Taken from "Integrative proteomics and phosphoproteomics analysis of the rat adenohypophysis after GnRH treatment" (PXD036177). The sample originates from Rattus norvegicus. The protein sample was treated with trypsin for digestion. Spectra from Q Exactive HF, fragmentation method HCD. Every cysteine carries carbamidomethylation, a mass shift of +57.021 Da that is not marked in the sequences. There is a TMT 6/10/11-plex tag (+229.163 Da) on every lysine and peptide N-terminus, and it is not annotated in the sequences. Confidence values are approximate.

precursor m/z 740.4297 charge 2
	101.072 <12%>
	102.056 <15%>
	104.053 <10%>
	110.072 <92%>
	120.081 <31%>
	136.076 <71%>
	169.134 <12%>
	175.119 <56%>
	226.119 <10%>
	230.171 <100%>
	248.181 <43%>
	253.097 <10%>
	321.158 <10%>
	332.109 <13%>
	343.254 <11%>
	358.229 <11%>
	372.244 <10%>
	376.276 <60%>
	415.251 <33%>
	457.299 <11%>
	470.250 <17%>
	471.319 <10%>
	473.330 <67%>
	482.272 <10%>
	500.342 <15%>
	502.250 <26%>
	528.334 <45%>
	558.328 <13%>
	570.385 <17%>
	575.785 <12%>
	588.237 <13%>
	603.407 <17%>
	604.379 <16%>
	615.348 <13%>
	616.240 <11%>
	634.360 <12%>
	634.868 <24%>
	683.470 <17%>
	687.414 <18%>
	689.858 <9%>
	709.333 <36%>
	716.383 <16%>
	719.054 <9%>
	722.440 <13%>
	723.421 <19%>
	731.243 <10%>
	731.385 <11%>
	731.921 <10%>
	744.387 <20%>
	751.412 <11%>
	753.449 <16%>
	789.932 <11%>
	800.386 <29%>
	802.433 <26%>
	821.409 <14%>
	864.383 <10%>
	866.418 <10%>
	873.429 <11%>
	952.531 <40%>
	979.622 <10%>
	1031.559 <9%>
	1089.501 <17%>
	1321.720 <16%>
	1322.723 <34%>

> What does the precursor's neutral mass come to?
1478.845 Da. Working: subtract the proton mass 1.00728 from the m/z, then multiply by 2.

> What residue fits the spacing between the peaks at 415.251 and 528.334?
Observed 113.083, residue mass 113.084, matched to leucine or isoleucine (L/I).

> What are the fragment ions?
mz,ion
101.072,imm. Q
136.076,imm. Y
175.119,y(1)
230.171,whole tag
321.158,y(2)-NH3
415.251,b(2)
500.342,a(3)
528.334,b(3)
615.348,int PQILY
731.921,p-NH3++
753.449,b(5)
952.531,y(7)
979.622,b(7)

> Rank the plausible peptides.
1) GQIPQILYYR (prob. 98%)